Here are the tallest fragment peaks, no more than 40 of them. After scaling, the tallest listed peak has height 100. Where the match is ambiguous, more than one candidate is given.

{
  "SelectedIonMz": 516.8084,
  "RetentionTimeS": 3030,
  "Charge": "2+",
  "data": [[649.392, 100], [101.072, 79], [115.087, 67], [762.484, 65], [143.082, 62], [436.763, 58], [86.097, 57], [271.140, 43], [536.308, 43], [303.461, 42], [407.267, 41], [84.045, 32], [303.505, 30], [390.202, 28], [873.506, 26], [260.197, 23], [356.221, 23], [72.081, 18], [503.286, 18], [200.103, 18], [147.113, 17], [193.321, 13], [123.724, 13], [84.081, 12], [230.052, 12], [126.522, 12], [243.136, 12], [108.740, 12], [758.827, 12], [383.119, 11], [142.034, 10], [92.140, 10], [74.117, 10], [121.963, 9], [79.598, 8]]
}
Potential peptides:
- AAQIIEFIK | very high
Chemical formula: C49H81N11O13 | Calculated mass: 1031.6015 Da | Precursor mass error: +0.7 ppm | Intensity explained: 73% | Backbone bonds with an ion: 7 of 8 | Protein: FI01423p (GstE3, A1ZB68) | Location: 205-213 | Measured neutral mass: 1031.602 Da | Stretches of unproven order: none
Marked peaks: 147.11: y1 | 260.20: y2 | 407.27: y3 | 536.31: y4 | 649.39: y5 | 143.08: b2 | 271.14: b3 | 873.51: y7-NH3 | 436.76: y7-H2O^2+ | 115.09: a2 | 200.10: internal AQ | 243.14: internal IE | 356.22: internal IIE | 390.20: internal IEF | 503.29: internal IIEF | 84.05: E-H2O immonium | 84.08: K-NH3 immonium | 86.10: L/I immonium | 101.07: Q immonium

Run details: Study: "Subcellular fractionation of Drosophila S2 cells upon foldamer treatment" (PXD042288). Source species: Drosophila melanogaster. Sample details: material: cultured cells; medium: Schneider's Drosophila medium; time: 48 h. For digestion, trypsin was used. The instrument was Q Exactive HF, and the fragmentation method was HCD.